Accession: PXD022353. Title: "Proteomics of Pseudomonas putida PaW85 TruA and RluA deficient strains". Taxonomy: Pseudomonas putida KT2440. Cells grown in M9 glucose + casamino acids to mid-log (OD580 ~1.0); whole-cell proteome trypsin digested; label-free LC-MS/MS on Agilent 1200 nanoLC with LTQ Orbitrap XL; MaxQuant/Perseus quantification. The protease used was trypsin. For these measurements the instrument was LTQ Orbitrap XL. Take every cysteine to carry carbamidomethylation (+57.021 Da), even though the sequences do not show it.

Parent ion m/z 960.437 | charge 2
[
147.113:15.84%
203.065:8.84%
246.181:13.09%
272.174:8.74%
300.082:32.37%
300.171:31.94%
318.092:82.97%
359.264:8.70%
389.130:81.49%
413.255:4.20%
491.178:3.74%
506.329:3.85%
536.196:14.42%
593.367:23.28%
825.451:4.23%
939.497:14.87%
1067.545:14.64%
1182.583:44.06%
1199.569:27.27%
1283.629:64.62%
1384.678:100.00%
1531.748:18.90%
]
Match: DSDAFTTDQNTMSFLVK
Match probability: 99%
Other contenders: -
Modifications: none; Elemental formula: C82H126N20O31S; Intensity explained: 88%; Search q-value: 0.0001; From protein: Nucleoside-specific outer membrane channel protein Tsx (PP_4293, Q88F07); Protein positions: 241-257; Protein's organism: Pseudomonas putida; Order not fixed by the main ion series: D1-S2, T11-M12
Ions assigned:
[
147.113:15.84% <y1>
203.065:8.84% <b2>
246.181:13.09% <y2>
272.174:8.74% <unknown>
300.082:32.37% <b3-H2O>
300.171:31.94% <unknown>
318.092:82.97% <b3>
359.264:8.70% <y3>
389.130:81.49% <b4>
413.255:4.20% <unknown>
491.178:3.74% <unknown>
506.329:3.85% <y4>
536.196:14.42% <b5>
593.367:23.28% <y5>
825.451:4.23% <y7>
939.497:14.87% <y8>
1067.545:14.64% <y9>
1182.583:44.06% <y10>
1199.569:27.27% <unknown>
1283.629:64.62% <y11>
1384.678:100.00% <y12>
1531.748:18.90% <y13>
]